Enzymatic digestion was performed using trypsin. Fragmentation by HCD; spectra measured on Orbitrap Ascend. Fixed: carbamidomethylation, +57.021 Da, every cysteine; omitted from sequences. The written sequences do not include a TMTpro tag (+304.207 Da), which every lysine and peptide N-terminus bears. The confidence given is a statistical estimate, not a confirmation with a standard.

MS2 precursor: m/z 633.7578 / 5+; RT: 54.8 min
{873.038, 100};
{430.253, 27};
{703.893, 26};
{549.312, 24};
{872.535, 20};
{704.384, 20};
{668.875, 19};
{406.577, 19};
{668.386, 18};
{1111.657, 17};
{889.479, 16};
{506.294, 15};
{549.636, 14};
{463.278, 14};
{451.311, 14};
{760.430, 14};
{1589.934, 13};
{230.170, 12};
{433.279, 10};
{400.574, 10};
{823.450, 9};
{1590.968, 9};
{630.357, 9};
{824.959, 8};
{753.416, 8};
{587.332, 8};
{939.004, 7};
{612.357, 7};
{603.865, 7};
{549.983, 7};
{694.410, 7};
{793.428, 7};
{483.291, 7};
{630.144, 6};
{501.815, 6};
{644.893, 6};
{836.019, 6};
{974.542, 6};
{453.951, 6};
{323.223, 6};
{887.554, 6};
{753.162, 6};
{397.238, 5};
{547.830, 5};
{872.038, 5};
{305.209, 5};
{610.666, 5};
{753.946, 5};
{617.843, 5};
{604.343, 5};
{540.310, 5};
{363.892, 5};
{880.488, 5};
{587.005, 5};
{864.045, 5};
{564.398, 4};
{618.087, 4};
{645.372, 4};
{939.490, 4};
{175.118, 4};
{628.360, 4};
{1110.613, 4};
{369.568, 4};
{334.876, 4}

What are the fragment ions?
m/z 430.25: b6³⁺
m/z 703.89: y9²⁺
m/z 549.31: b9³⁺
m/z 406.58: b5³⁺
m/z 668.39: y8²⁺
m/z 889.48: y12²⁺
m/z 506.29: b8³⁺
m/z 463.28: b7³⁺
m/z 760.43: y10²⁺
m/z 433.28: b1
m/z 823.45: b9²⁺
m/z 630.36: p-NH3⁵⁺
m/z 824.96: y11²⁺
m/z 939.00: y13²⁺
m/z 603.87: y7²⁺
m/z 694.41: b7²⁺
m/z 483.29: y5²⁺
m/z 501.82: b3²⁺
m/z 644.89: b6²⁺
m/z 974.54: y14²⁺
m/z 363.89: b4³⁺
m/z 880.49: y12-H2O²⁺
m/z 587.01: b10³⁺
m/z 175.12: y1
m/z 334.88: b3³⁺

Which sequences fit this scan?
QKHSQAVEELAEQLEQTKR
Match confidence: confident, 99%

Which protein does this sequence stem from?
Myosin-9 (MYH9, P35579, Homo sapiens), residues 1192 to 1210 (other genes whose proteins hold it: 1).